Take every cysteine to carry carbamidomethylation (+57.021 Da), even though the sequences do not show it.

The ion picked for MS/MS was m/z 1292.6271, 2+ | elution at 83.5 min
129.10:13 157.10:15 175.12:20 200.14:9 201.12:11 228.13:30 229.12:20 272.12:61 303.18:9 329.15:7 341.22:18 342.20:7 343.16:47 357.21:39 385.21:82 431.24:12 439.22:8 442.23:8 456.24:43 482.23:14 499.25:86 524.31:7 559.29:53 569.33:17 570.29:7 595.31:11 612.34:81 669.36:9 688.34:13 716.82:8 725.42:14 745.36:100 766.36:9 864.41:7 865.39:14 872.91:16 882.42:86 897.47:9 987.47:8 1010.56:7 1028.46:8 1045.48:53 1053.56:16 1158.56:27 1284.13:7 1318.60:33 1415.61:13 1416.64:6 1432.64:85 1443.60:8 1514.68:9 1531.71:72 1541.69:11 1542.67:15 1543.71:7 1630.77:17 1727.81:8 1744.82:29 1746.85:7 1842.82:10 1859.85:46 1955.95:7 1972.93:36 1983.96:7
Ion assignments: {"y1": 175.12, "y2": 303.18, "y3": 431.24, "y5": 559.29, "y6": 688.34, "y7": 745.36, "y8": 882.42, "y9": 1045.48, "y10": 1158.56, "y11": 1318.60, "y12": 1432.64, "y12^2": 716.82, "y13": 1531.71, "y13^2": 766.36, "y14": 1630.77, "y15": 1744.82, "y15^2": 872.91, "y16": 1859.85, "y17": 1972.93, "b1": 157.10, "b2": 272.12, "b3": 385.21, "b4": 499.25, "b5": 612.34, "b6": 725.42, "b9": 1053.56, "y8-H2O": 864.41, "y8-NH3": 865.39, "y9-NH3": 1028.46, "y12-NH3": 1415.61, "y13-NH3": 1514.68, "y16-NH3": 1842.82, "b4-NH3": 482.23, "b5-NH3": 595.31, "a1": 129.10, "a3": 357.21, "internal IN-CO": 200.14, "internal DI-CO": 201.12, "internal IN": 228.13, "internal DI": 229.12, "internal DNV": 329.15, "internal INL": 341.22, "internal LLD": 342.20, "internal DIN": 343.16, "internal LDNV": 442.23, "internal DINL": 456.24}
Peptide: [Carbamyl]-LDINLLDNVVNCLYHGEGAQQR
Conf.: 90%
Intensity explained: 90% | Bonds covered: 20 of 21 | Residues the ladder does not order: G18-A19

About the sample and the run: Source organism: Homo sapiens. Conditions of this sample: clinical group: histologically normal; time: adult; material: monocytes; extract: basic reversed-phase peptide fractionation; method: basic reversed-phase fractionation, LTQ Orbitrap Elite; fraction: 02. Enzyme used for proteolysis: trypsin. The peptide ions were fragmented by HCD.